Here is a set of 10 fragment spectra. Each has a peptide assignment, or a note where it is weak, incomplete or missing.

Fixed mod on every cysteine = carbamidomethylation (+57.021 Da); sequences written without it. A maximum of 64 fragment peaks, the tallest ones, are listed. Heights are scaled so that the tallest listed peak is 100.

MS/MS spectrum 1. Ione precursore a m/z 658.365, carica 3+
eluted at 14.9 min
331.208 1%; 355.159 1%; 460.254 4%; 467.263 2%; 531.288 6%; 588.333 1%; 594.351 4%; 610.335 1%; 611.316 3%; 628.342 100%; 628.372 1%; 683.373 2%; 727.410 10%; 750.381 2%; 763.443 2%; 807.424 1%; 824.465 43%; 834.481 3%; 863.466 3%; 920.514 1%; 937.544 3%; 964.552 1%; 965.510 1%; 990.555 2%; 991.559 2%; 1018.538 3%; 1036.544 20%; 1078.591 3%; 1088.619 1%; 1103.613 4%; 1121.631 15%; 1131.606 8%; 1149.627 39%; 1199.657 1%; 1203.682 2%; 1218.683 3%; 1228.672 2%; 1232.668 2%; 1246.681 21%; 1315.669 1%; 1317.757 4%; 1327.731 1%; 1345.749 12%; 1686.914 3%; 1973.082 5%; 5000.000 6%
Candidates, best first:
1) GFVGVIGPPGLQGLPGPPGEK 0.35
2) GFVGVIGPPLGQGLPGPPGEK 0.25
Two adjacent residues could be the other way round.
Fragment assignments under the best match:
331.208 1% "n/a"; 355.159 1% "n/a"; 460.254 4% "b5"; 467.263 2% "n/a"; 531.288 6% "n/a"; 588.333 1% "n/a"; 594.351 4% "n/a"; 610.335 1% "n/a"; 611.316 3% "n/a"; 628.342 100% "n/a"; 628.372 1% "n/a"; 683.373 2% "n/a"; 727.410 10% "b8"; 750.381 2% "n/a"; 763.443 2% "n/a"; 807.424 1% "n/a"; 824.465 43% "b9"; 834.481 3% "n/a"; 863.466 3% "b10-H2O"; 920.514 1% "n/a"; 937.544 3% "n/a"; 964.552 1% "n/a"; 965.510 1% "n/a"; 990.555 2% "n/a"; 991.559 2% "n/a"; 1018.538 3% "n/a"; 1036.544 20% "n/a"; 1078.591 3% "n/a"; 1088.619 1% "n/a"; 1103.613 4% "n/a"; 1121.631 15% "n/a"; 1131.606 8% "y12-H2O"; 1149.627 39% "y12"; 1199.657 1% "n/a"; 1203.682 2% "n/a"; 1218.683 3% "n/a"; 1228.672 2% "y13-H2O"; 1232.668 2% "n/a"; 1246.681 21% "y13"; 1315.669 1% "n/a"; 1317.757 4% "n/a"; 1327.731 1% "n/a"; 1345.749 12% "n/a"; 1686.914 3% "n/a"; 1973.082 5% "prec"; 5000.000 6% "n/a"

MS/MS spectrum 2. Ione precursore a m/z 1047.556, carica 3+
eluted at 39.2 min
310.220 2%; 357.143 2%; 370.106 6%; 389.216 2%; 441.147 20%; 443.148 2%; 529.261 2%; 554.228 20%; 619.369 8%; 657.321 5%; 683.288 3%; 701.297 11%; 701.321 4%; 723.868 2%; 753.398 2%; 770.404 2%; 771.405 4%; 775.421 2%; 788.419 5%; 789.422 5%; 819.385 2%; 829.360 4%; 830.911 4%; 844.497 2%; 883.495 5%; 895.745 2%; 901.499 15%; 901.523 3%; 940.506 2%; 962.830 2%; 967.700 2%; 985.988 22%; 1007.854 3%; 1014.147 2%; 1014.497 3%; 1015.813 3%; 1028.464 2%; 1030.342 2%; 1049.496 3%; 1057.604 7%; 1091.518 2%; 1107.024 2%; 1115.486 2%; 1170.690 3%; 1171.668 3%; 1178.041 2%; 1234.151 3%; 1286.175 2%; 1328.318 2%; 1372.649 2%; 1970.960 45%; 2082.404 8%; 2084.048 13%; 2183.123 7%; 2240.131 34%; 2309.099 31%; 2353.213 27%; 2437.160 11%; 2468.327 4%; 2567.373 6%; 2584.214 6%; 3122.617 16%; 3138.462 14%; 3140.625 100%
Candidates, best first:
1) GTSLQSTILGVIPNTPDPASDTQDLPPLHR 0.90
PTMs: none
Explained intensity: 58%
Cleavages seen: 8 of 29
Source protein: Lon protease homolog 2, peroxisomal (Lonp2, Q9DBN5)
Fragment assignments:
310.220 2% "n/a"; 357.143 2% "n/a"; 370.106 6% "n/a"; 389.216 2% "n/a"; 441.147 20% "n/a"; 443.148 2% "n/a"; 529.261 2% "n/a"; 554.228 20% "n/a"; 619.369 8% "y5"; 657.321 5% "b7-H2O"; 683.288 3% "n/a"; 701.297 11% "n/a"; 701.321 4% "n/a"; 723.868 2% "y13++"; 753.398 2% "n/a"; 770.404 2% "b8-H2O"; 771.405 4% "n/a"; 775.421 2% "n/a"; 788.419 5% "b8"; 789.422 5% "b8 13C"; 819.385 2% "n/a"; 829.360 4% "n/a"; 830.911 4% "n/a"; 844.497 2% "n/a"; 883.495 5% "b9-H2O"; 895.745 2% "n/a"; 901.499 15% "b9"; 901.523 3% "n/a"; 940.506 2% "b10-H2O"; 962.830 2% "n/a"; 967.700 2% "n/a"; 985.988 22% "y18++"; 1007.854 3% "n/a"; 1014.147 2% "n/a"; 1014.497 3% "n/a"; 1015.813 3% "n/a"; 1028.464 2% "n/a"; 1030.342 2% "n/a"; 1049.496 3% "n/a"; 1057.604 7% "b11"; 1091.518 2% "n/a"; 1107.024 2% "n/a"; 1115.486 2% "n/a"; 1170.690 3% "b12"; 1171.668 3% "n/a"; 1178.041 2% "n/a"; 1234.151 3% "n/a"; 1286.175 2% "n/a"; 1328.318 2% "n/a"; 1372.649 2% "n/a"; 1970.960 45% "y18"; 2082.404 8% "n/a"; 2084.048 13% "y19"; 2183.123 7% "y20"; 2240.131 34% "y21"; 2309.099 31% "n/a"; 2353.213 27% "y22"; 2437.160 11% "n/a"; 2468.327 4% "n/a"; 2567.373 6% "y24"; 2584.214 6% "n/a"; 3122.617 16% "n/a"; 3138.462 14% "n/a"; 3140.625 100% "prec"

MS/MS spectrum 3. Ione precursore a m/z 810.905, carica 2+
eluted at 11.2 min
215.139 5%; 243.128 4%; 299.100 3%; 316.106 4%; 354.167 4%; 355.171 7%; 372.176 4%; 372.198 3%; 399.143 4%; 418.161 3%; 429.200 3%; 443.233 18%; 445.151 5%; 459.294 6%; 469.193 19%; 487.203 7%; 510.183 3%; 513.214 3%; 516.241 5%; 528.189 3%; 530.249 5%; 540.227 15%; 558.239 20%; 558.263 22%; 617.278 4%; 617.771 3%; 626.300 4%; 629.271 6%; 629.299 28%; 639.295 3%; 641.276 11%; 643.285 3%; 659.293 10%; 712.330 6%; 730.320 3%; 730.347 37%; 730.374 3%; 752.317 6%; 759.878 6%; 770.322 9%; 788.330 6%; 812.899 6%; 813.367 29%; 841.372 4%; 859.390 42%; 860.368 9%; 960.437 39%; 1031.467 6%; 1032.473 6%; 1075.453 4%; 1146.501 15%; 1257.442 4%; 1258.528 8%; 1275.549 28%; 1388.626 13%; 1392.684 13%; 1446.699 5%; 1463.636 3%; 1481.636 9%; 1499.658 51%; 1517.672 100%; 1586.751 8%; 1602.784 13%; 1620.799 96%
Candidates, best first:
1) EVHDSESHQLALQK 0.60
Fragment assignments:
215.139 5% "n/a"; 243.128 4% "n/a"; 299.100 3% "n/a"; 316.106 4% "n/a"; 354.167 4% "n/a"; 355.171 7% "n/a"; 372.176 4% "n/a"; 372.198 3% "n/a"; 399.143 4% "n/a"; 418.161 3% "n/a"; 429.200 3% "n/a"; 443.233 18% "n/a"; 445.151 5% "n/a"; 459.294 6% "y4"; 469.193 19% "n/a"; 487.203 7% "n/a"; 510.183 3% "n/a"; 513.214 3% "n/a"; 516.241 5% "n/a"; 528.189 3% "n/a"; 530.249 5% "n/a"; 540.227 15% "n/a"; 558.239 20% "n/a"; 558.263 22% "n/a"; 617.278 4% "b11++"; 617.771 3% "n/a"; 626.300 4% "n/a"; 629.271 6% "n/a"; 629.299 28% "n/a"; 639.295 3% "n/a"; 641.276 11% "n/a"; 643.285 3% "n/a"; 659.293 10% "n/a"; 712.330 6% "n/a"; 730.320 3% "n/a"; 730.347 37% "n/a"; 730.374 3% "n/a"; 752.317 6% "n/a"; 759.878 6% "n/a"; 770.322 9% "n/a"; 788.330 6% "n/a"; 812.899 6% "n/a"; 813.367 29% "n/a"; 841.372 4% "n/a"; 859.390 42% "n/a"; 860.368 9% "n/a"; 960.437 39% "n/a"; 1031.467 6% "n/a"; 1032.473 6% "n/a"; 1075.453 4% "n/a"; 1146.501 15% "n/a"; 1257.442 4% "n/a"; 1258.528 8% "n/a"; 1275.549 28% "n/a"; 1388.626 13% "n/a"; 1392.684 13% "y12"; 1446.699 5% "n/a"; 1463.636 3% "n/a"; 1481.636 9% "n/a"; 1499.658 51% "n/a"; 1517.672 100% "n/a"; 1586.751 8% "n/a"; 1602.784 13% "n/a"; 1620.799 96% "prec"

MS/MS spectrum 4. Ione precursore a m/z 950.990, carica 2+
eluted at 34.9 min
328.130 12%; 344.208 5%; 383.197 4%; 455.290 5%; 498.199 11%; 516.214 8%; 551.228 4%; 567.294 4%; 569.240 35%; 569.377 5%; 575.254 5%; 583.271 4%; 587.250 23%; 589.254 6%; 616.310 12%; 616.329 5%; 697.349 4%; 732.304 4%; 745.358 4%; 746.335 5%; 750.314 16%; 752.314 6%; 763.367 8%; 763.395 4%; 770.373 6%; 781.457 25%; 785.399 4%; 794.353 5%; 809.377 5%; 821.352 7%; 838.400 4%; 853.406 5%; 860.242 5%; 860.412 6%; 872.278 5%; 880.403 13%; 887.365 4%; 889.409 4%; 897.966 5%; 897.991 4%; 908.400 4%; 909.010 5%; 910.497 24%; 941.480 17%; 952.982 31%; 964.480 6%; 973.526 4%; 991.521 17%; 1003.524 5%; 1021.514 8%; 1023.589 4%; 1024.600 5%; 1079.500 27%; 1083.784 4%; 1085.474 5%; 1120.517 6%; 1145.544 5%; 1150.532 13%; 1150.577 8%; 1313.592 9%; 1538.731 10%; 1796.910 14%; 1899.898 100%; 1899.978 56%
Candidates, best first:
1) AVNYSVEDIEPDLLAPR 0.90
PTMs: none
Explained intensity: 13%
Cleavages seen: 5 of 16
Source protein: C3H1-type domain-containing protein (Zc3h7a, Q3UBH9)
Fragment assignments:
328.130 12% "n/a"; 344.208 5% "n/a"; 383.197 4% "n/a"; 455.290 5% "n/a"; 498.199 11% "n/a"; 516.214 8% "n/a"; 551.228 4% "n/a"; 567.294 4% "n/a"; 569.240 35% "n/a"; 569.377 5% "y5"; 575.254 5% "n/a"; 583.271 4% "n/a"; 587.250 23% "n/a"; 589.254 6% "n/a"; 616.310 12% "b6-H2O"; 616.329 5% "n/a"; 697.349 4% "n/a"; 732.304 4% "n/a"; 745.358 4% "b7-H2O"; 746.335 5% "b7-NH3"; 750.314 16% "n/a"; 752.314 6% "n/a"; 763.367 8% "b7"; 763.395 4% "n/a"; 770.373 6% "n/a"; 781.457 25% "y7"; 785.399 4% "n/a"; 794.353 5% "n/a"; 809.377 5% "n/a"; 821.352 7% "n/a"; 838.400 4% "n/a"; 853.406 5% "n/a"; 860.242 5% "n/a"; 860.412 6% "n/a"; 872.278 5% "n/a"; 880.403 13% "n/a"; 887.365 4% "n/a"; 889.409 4% "n/a"; 897.966 5% "n/a"; 897.991 4% "n/a"; 908.400 4% "n/a"; 909.010 5% "n/a"; 910.497 24% "y8"; 941.480 17% "n/a"; 952.982 31% "n/a"; 964.480 6% "n/a"; 973.526 4% "n/a"; 991.521 17% "n/a"; 1003.524 5% "n/a"; 1021.514 8% "n/a"; 1023.589 4% "y9"; 1024.600 5% "n/a"; 1079.500 27% "n/a"; 1083.784 4% "n/a"; 1085.474 5% "n/a"; 1120.517 6% "b10"; 1145.544 5% "n/a"; 1150.532 13% "n/a"; 1150.577 8% "n/a"; 1313.592 9% "n/a"; 1538.731 10% "n/a"; 1796.910 14% "n/a"; 1899.898 100% "n/a"; 1899.978 56% "n/a"

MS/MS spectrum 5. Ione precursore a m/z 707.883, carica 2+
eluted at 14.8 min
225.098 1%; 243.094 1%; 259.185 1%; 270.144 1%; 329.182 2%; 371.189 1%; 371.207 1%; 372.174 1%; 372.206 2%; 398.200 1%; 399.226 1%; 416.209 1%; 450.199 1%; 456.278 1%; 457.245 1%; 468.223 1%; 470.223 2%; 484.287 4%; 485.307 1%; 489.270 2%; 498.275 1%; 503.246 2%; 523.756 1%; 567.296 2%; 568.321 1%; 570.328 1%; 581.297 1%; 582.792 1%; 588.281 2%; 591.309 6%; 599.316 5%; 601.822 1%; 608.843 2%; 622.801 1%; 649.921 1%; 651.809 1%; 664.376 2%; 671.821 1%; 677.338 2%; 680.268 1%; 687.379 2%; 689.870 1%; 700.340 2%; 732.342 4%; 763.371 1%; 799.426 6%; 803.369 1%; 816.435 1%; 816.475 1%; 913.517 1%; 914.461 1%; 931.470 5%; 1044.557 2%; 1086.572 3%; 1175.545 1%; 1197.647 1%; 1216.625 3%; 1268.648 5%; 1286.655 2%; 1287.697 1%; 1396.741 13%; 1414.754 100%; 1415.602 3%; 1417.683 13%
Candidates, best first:
1) KAESSLSLDIHSK 0.99
PTMs: none
Explained intensity: 62%
Cleavages seen: 10 of 12
Source protein: Signal-induced proliferation-associated 1-like protein 1 (Sipa1l1, Q8C0T5)
Fragment assignments:
225.098 1% "n/a"; 243.094 1% "n/a"; 259.185 1% "n/a"; 270.144 1% "n/a"; 329.182 2% "b3"; 371.189 1% "n/a"; 371.207 1% "y3"; 372.174 1% "n/a"; 372.206 2% "n/a"; 398.200 1% "b4-H2O"; 399.226 1% "n/a"; 416.209 1% "b4"; 450.199 1% "n/a"; 456.278 1% "n/a"; 457.245 1% "n/a"; 468.223 1% "n/a"; 470.223 2% "n/a"; 484.287 4% "y4"; 485.307 1% "n/a"; 489.270 2% "n/a"; 498.275 1% "n/a"; 503.246 2% "b5"; 523.756 1% "n/a"; 567.296 2% "n/a"; 568.321 1% "n/a"; 570.328 1% "n/a"; 581.297 1% "y5-H2O"; 582.792 1% "b11-NH3++"; 588.281 2% "n/a"; 591.309 6% "b11++"; 599.316 5% "y5"; 601.822 1% "n/a"; 608.843 2% "n/a"; 622.801 1% "n/a"; 649.921 1% "n/a"; 651.809 1% "n/a"; 664.376 2% "n/a"; 671.821 1% "n/a"; 677.338 2% "n/a"; 680.268 1% "n/a"; 687.379 2% "n/a"; 689.870 1% "n/a"; 700.340 2% "n/a"; 732.342 4% "n/a"; 763.371 1% "n/a"; 799.426 6% "y7"; 803.369 1% "n/a"; 816.435 1% "b8"; 816.475 1% "n/a"; 913.517 1% "n/a"; 914.461 1% "n/a"; 931.470 5% "b9"; 1044.557 2% "b10"; 1086.572 3% "y10"; 1175.545 1% "n/a"; 1197.647 1% "n/a"; 1216.625 3% "n/a"; 1268.648 5% "b12"; 1286.655 2% "y12"; 1287.697 1% "n/a"; 1396.741 13% "n/a"; 1414.754 100% "prec"; 1415.602 3% "n/a"; 1417.683 13% "n/a"

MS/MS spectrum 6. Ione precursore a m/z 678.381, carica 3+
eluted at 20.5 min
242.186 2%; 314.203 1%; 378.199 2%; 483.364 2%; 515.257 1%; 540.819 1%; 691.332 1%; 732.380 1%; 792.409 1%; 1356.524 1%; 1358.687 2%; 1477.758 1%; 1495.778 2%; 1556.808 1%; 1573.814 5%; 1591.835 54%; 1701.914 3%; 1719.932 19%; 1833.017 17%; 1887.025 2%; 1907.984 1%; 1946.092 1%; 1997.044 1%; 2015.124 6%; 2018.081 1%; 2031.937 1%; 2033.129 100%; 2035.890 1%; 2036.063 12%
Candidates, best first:
1) SILKPQAWRPLVEHSGSK 0.90
PTMs: none
Explained intensity: 86%
Cleavages seen: 8 of 17
Source protein: Supervillin (Svil, Q8K4L3)
Fragment assignments:
242.186 2% "int LK"; 314.203 1% "b3"; 378.199 2% "y4"; 483.364 2% "n/a"; 515.257 1% "y5"; 540.819 1% "b9++"; 691.332 1% "n/a"; 732.380 1% "n/a"; 792.409 1% "n/a"; 1356.524 1% "n/a"; 1358.687 2% "n/a"; 1477.758 1% "y13-NH3"; 1495.778 2% "n/a"; 1556.808 1% "n/a"; 1573.814 5% "y14-H2O"; 1591.835 54% "y14"; 1701.914 3% "y15-H2O"; 1719.932 19% "y15"; 1833.017 17% "y16"; 1887.025 2% "b17"; 1907.984 1% "n/a"; 1946.092 1% "y17"; 1997.044 1% "n/a"; 2015.124 6% "n/a"; 2018.081 1% "n/a"; 2031.937 1% "n/a"; 2033.129 100% "prec"; 2035.890 1% "n/a"; 2036.063 12% "n/a"

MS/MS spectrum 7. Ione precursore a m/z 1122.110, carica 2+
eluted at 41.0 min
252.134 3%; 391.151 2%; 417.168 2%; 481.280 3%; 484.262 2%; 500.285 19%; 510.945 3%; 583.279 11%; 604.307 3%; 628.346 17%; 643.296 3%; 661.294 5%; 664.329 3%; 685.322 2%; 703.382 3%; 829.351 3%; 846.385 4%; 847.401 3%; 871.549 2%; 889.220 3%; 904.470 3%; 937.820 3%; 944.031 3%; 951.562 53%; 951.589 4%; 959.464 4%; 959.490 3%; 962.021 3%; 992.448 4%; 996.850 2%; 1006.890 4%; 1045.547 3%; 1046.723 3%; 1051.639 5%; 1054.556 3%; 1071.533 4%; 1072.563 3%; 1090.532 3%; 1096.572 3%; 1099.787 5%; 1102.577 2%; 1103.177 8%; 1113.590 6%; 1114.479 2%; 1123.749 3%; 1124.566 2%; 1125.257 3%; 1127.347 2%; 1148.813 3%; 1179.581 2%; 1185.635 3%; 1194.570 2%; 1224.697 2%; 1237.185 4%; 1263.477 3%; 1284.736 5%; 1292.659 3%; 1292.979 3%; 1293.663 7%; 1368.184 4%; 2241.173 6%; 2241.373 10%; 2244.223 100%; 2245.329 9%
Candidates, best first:
1) TQCSLAGQLYAVPLIQPDLR 0.90
PTMs: only the fixed ones
Explained intensity: 29%
Cleavages seen: 6 of 19
Source protein: WASH complex subunit 1 (Washc1, Q8VDD8)
Fragment assignments:
252.134 3% "n/a"; 391.151 2% "n/a"; 417.168 2% "n/a"; 481.280 3% "n/a"; 484.262 2% "n/a"; 500.285 19% "y4"; 510.945 3% "n/a"; 583.279 11% "n/a"; 604.307 3% "n/a"; 628.346 17% "y5"; 643.296 3% "b6-H2O"; 661.294 5% "b6"; 664.329 3% "n/a"; 685.322 2% "n/a"; 703.382 3% "n/a"; 829.351 3% "b8-NH3"; 846.385 4% "b8"; 847.401 3% "n/a"; 871.549 2% "n/a"; 889.220 3% "n/a"; 904.470 3% "n/a"; 937.820 3% "n/a"; 944.031 3% "n/a"; 951.562 53% "y8"; 951.589 4% "n/a"; 959.464 4% "b9"; 959.490 3% "n/a"; 962.021 3% "n/a"; 992.448 4% "n/a"; 996.850 2% "n/a"; 1006.890 4% "n/a"; 1045.547 3% "n/a"; 1046.723 3% "n/a"; 1051.639 5% "n/a"; 1054.556 3% "n/a"; 1071.533 4% "n/a"; 1072.563 3% "n/a"; 1090.532 3% "n/a"; 1096.572 3% "n/a"; 1099.787 5% "n/a"; 1102.577 2% "n/a"; 1103.177 8% "n/a"; 1113.590 6% "prec-NH3++"; 1114.479 2% "n/a"; 1123.749 3% "n/a"; 1124.566 2% "n/a"; 1125.257 3% "n/a"; 1127.347 2% "n/a"; 1148.813 3% "n/a"; 1179.581 2% "n/a"; 1185.635 3% "n/a"; 1194.570 2% "n/a"; 1224.697 2% "n/a"; 1237.185 4% "n/a"; 1263.477 3% "n/a"; 1284.736 5% "y11"; 1292.659 3% "n/a"; 1292.979 3% "n/a"; 1293.663 7% "n/a"; 1368.184 4% "n/a"; 2241.173 6% "n/a"; 2241.373 10% "n/a"; 2244.223 100% "n/a"; 2245.329 9% "n/a"

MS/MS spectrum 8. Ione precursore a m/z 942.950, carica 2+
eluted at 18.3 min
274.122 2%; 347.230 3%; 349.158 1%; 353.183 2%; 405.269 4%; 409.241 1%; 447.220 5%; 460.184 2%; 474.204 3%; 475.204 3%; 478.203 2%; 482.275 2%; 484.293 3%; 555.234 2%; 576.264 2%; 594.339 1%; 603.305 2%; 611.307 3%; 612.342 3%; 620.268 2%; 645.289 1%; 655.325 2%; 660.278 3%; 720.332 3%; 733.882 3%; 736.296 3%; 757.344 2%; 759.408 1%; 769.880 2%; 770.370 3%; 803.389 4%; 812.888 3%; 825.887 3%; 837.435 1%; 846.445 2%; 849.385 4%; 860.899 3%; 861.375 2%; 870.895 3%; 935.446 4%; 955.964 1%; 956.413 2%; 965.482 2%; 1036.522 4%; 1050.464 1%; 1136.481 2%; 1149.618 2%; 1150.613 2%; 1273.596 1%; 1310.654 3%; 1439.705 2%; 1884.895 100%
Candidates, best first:
1) FAEVECLAESHQHLSK 0.99
PTMs: only the fixed ones
Explained intensity: 65%
Cleavages seen: 9 of 15
Source protein: Chromodomain-helicase-DNA-binding protein 4 (Chd4, Q6PDQ2)
Fragment assignments:
274.122 2% "n/a"; 347.230 3% "y3"; 349.158 1% "n/a"; 353.183 2% "n/a"; 405.269 4% "n/a"; 409.241 1% "n/a"; 447.220 5% "b4"; 460.184 2% "n/a"; 474.204 3% "n/a"; 475.204 3% "n/a"; 478.203 2% "n/a"; 482.275 2% "n/a"; 484.293 3% "y4"; 555.234 2% "n/a"; 576.264 2% "b5"; 594.339 1% "y5-H2O"; 603.305 2% "n/a"; 611.307 3% "n/a"; 612.342 3% "y5"; 620.268 2% "n/a"; 645.289 1% "n/a"; 655.325 2% "y11++"; 660.278 3% "n/a"; 720.332 3% "n/a"; 733.882 3% "n/a"; 736.296 3% "b6"; 757.344 2% "n/a"; 759.408 1% "n/a"; 769.880 2% "n/a"; 770.370 3% "n/a"; 803.389 4% "n/a"; 812.888 3% "n/a"; 825.887 3% "n/a"; 837.435 1% "n/a"; 846.445 2% "n/a"; 849.385 4% "b7"; 860.899 3% "b15-H2O++"; 861.375 2% "b15-NH3++"; 870.895 3% "n/a"; 935.446 4% "n/a"; 955.964 1% "n/a"; 956.413 2% "n/a"; 965.482 2% "y8"; 1036.522 4% "y9"; 1050.464 1% "n/a"; 1136.481 2% "b10"; 1149.618 2% "y10"; 1150.613 2% "y10 13C"; 1273.596 1% "n/a"; 1310.654 3% "n/a"; 1439.705 2% "n/a"; 1884.895 100% "prec"

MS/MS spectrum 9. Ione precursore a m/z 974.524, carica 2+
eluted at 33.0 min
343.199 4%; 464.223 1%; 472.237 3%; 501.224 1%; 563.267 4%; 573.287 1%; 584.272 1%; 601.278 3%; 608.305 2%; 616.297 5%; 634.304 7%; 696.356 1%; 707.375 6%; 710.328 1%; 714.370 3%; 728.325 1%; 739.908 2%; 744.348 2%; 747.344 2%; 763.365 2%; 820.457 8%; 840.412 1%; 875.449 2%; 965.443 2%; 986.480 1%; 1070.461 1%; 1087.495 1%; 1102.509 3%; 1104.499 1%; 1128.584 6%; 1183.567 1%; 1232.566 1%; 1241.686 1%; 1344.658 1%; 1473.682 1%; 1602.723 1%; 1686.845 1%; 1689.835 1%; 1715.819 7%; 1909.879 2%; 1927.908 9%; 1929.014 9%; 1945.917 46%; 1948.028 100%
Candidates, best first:
1) EVLEHVIPELNVQCLR 0.60
Fragment assignments:
343.199 4% "n/a"; 464.223 1% "n/a"; 472.237 3% "n/a"; 501.224 1% "n/a"; 563.267 4% "n/a"; 573.287 1% "n/a"; 584.272 1% "n/a"; 601.278 3% "n/a"; 608.305 2% "b5"; 616.297 5% "n/a"; 634.304 7% "n/a"; 696.356 1% "n/a"; 707.375 6% "b6"; 710.328 1% "n/a"; 714.370 3% "n/a"; 728.325 1% "n/a"; 739.908 2% "n/a"; 744.348 2% "n/a"; 747.344 2% "n/a"; 763.365 2% "n/a"; 820.457 8% "b7"; 840.412 1% "n/a"; 875.449 2% "n/a"; 965.443 2% "n/a"; 986.480 1% "n/a"; 1070.461 1% "n/a"; 1087.495 1% "n/a"; 1102.509 3% "n/a"; 1104.499 1% "n/a"; 1128.584 6% "y9"; 1183.567 1% "n/a"; 1232.566 1% "n/a"; 1241.686 1% "n/a"; 1344.658 1% "n/a"; 1473.682 1% "n/a"; 1602.723 1% "n/a"; 1686.845 1% "n/a"; 1689.835 1% "n/a"; 1715.819 7% "n/a"; 1909.879 2% "n/a"; 1927.908 9% "n/a"; 1929.014 9% "n/a"; 1945.917 46% "n/a"; 1948.028 100% "prec"

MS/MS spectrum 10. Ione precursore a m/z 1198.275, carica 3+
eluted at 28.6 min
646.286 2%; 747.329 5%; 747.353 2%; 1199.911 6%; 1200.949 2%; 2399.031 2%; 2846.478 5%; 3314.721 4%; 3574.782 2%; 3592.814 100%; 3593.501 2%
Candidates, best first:
1) YDPAQATPPPPPLPSQYSQPAPPLSSSSLHIHSK 0.60
Fragment assignments:
646.286 2% "b6"; 747.329 5% "b7"; 747.353 2% "n/a"; 1199.911 6% "n/a"; 1200.949 2% "n/a"; 2399.031 2% "n/a"; 2846.478 5% "y27"; 3314.721 4% "y32"; 3574.782 2% "n/a"; 3592.814 100% "prec"; 3593.501 2% "n/a"

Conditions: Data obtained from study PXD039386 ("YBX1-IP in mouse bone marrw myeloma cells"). The biological source of the sample is Mus musculus. Experimental condition: material: bone marrow myeloma cells; treatment: immunoprecipitation with anti-YBX1 antibody; extract: YBX1 immunoprecipitate, in-gel trypsin digest. Protein cleavage by trypsin. Setup: Q Exactive HF, CID.